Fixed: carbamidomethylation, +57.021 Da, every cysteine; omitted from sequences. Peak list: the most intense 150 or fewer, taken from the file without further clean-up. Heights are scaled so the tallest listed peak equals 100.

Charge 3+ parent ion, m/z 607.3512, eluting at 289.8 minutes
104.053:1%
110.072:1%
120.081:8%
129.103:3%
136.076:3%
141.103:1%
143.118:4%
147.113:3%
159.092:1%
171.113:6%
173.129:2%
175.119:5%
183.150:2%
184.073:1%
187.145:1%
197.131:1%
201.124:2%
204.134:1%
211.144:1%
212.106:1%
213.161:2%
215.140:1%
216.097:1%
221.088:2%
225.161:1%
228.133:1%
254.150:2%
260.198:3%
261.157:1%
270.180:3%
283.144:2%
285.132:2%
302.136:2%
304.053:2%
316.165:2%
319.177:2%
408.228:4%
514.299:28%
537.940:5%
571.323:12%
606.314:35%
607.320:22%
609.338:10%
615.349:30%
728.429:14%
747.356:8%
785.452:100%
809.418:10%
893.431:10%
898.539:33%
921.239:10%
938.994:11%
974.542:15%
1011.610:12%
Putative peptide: VLQASFYLLGITPLER
Conf.: firm
Modifications: none
Molecular formula: C86H138N20O23
Monoisotopic mass: 1819.0244 Da
Precursor error: +4.1 ppm
Fragment matches: 120.081 is imm(F) | 136.076 is imm(Y) | 143.118 is int(LG-28) | 171.113 is int(LG) | 175.119 is y1 | 183.150 is int(PL-28) | 187.145 is int(IT-28) | 197.131 is int(IT-18) | 211.144 is int(PL) | 213.161 is b2 | 215.140 is int(IT) | 514.299 is y4 | 615.349 is y5 | 728.429 is y6 | 785.452 is y7 | 809.418 is b7 | 898.539 is y8 | 1011.610 is y9

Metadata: Organisms in this study: Homo sapiens and Toxoplasma gondii RH. Sample conditions: strain: RH AP2XII-1 mAID / AP2XI-2 mAID; material: infected human foreskin fibroblast cells; genotype: AP2XII-1 and AP2XI-2 conditional double knockdown (auxin-inducible degron); treatment: indole-3-acetic acid (AP2 depletion); time: 48 h; medium: DMEM with 10% fetal bovine serum. The peptides come from proteins digested with trypsin. Note that the instrument was Q Exactive HF.